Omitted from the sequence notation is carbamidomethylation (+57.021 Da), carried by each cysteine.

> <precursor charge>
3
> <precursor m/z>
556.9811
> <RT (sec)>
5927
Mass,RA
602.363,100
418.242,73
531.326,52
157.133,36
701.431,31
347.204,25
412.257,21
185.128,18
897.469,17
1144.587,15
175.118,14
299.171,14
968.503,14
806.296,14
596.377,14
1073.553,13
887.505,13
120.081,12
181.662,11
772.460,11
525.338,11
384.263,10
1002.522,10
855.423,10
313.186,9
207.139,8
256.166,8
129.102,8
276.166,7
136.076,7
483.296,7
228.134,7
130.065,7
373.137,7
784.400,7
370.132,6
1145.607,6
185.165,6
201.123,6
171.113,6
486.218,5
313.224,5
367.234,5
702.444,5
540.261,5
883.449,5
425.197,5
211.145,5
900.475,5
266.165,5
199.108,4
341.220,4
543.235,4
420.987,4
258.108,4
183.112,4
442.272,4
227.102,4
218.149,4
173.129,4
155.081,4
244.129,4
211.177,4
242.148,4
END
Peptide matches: {"AIAGVIAADDAVALAATR": 0.99}
Molecular formula: C72H125N21O24 | Precursor error: +0.5 ppm | Matched intensity: 72% | Bonds covered: 16 of 17 | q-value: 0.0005 | Protein: Malonyl CoA-acyl carrier protein transacylase (fabD, P9WNG5) | Residues: 99-116 | Species: Mycobacterium tuberculosis | Neutral mass: 1667.921 Da
Ion assignments: 175.118 is y1 +R; 276.166 is y2 +T; 347.204 is y3 +A; 418.242 is y4 +A; 531.326 is y5 +L; 266.165 is y5++; 602.363 is y6 +A; 701.431 is y7 +V; 772.460 is y8 +A; 887.505 is y9 +D; 1002.522 is y10 +D; 1073.553 is y11 +A; 1144.587 is y12 +A; 185.128 is b2 +AI; 256.166 is b3 +A; 313.186 is b4 +G; 412.257 is b5 +V; 525.338 is b6 +I; 596.377 is b7 +A; 897.469 is b10 +ADD; 968.503 is b11 +A; 157.133 is a2; 384.263 is a5; 171.113 is int. AV; 228.134 is int. AGV; 242.148 is int. IAG; 244.129 is int. AAT; 258.108 is int. AAD; 341.220 is int. IAGV; 373.137 is int. AADD

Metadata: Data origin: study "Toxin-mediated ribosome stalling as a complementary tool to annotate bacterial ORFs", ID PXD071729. Derived from Mycobacterium tuberculosis H37Rv. Enzymatic digestion was performed using trypsin. Data acquired on Orbitrap Eclipse.